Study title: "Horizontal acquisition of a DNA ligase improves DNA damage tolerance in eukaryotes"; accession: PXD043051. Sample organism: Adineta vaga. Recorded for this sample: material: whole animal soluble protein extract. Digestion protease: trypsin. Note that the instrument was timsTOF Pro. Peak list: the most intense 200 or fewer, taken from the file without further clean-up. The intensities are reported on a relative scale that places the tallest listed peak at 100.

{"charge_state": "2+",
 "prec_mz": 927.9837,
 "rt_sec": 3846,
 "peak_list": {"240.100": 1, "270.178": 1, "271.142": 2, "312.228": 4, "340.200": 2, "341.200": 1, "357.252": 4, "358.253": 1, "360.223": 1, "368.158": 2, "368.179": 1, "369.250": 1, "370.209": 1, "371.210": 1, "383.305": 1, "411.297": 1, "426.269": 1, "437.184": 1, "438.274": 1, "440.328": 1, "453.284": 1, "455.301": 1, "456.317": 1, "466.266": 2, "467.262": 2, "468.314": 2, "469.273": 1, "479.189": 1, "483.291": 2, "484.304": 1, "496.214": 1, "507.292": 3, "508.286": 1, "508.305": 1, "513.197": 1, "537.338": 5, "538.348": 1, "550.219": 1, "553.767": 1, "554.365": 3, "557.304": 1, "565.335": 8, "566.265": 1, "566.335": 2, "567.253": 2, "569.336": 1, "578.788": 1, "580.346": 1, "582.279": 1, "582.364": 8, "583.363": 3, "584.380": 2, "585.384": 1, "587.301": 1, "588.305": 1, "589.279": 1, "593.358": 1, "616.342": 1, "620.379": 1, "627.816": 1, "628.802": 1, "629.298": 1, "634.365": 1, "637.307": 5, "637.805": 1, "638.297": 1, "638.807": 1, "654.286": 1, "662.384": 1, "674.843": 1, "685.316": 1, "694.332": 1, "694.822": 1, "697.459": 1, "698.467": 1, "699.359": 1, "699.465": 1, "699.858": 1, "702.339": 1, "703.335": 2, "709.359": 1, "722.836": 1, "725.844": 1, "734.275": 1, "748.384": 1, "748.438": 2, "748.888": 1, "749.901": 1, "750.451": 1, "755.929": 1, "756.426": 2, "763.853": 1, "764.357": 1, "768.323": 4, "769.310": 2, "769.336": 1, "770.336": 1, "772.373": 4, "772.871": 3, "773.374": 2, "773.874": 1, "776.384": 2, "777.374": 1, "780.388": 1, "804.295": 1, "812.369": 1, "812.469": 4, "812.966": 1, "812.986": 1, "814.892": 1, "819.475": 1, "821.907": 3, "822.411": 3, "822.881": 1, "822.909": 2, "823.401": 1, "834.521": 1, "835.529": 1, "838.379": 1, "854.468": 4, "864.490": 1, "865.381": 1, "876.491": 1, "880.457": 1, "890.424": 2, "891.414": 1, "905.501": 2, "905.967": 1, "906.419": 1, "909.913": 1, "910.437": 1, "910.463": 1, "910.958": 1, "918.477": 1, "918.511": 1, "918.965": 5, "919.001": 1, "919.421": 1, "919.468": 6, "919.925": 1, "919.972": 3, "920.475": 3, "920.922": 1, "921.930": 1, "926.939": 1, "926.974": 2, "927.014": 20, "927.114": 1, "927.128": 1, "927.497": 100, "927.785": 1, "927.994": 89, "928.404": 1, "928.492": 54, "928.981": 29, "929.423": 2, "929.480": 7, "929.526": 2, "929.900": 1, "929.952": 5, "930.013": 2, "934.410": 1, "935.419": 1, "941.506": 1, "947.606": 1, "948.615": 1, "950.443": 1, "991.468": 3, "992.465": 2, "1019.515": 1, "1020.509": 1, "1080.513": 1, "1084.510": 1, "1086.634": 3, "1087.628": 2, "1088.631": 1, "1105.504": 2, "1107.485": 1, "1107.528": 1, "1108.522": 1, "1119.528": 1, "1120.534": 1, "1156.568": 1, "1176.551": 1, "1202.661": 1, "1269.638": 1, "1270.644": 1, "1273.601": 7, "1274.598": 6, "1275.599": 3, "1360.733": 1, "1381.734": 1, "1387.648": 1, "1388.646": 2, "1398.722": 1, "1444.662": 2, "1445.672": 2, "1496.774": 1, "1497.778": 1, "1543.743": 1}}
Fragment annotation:
VGN internal 271.142
b3+ 312.228
y3+ 340.200
y3+ 13C 341.200
LVVG internal 369.250
VVGN internal 370.209
a4+ 383.305
b4+ 411.297
C(cam)YI internal 437.184
y4+ 453.284
b5+ 468.314
a6+ 554.365
b6-NH3+ 565.335
b6-NH3+ 13C 566.335
b6+ 582.364
b6+ 13C 583.363
y5+ 616.342
y11-NH3++ 628.802
y11++ 637.307
y11++ 13C 637.805
b7-NH3+ 662.384
y12-H2O++ 685.316
y12++ 694.332
y13++ 722.836
b8+ 750.451
y14-NH3++ 763.853
y14-NH3++ 13C 764.357
y14++ 772.373
y14++ 13C 772.871
y14++ 13C2 773.374
y14++ 13C3 773.874
y6+ 776.384
y15++ 821.907
y15++ 13C 822.411
y15++ 13C2 822.909
b9+ 864.490
y7+ 890.424
p-H2O++ 918.965
p-H2O++ 13C 919.468
p-H2O++ 13C2 919.972
p-H2O++ 13C3 920.475
y8+ 991.468
y8+ 13C 992.465
y9+ 1105.504
y10+ 1176.551
y11+ 1273.601
y11+ 13C 1274.598
y11+ 13C2 1275.599
y12+ 1387.648
y13+ 1444.662
y13+ 13C 1445.672
b14-H2O+ 1497.778
y14+ 1543.743
Best hit: VLVVGNPANTNC(cam)YILAH (99%)
Molecular formula: C82H131N23O24S | Calculated mass: 1853.9458 Da | Error: +3.8 ppm | Backbone bonds with an ion: 13 of 16 | Termini: one end was not made by the enzyme | Order not fixed by the main ion series: V1-L2, L15-H17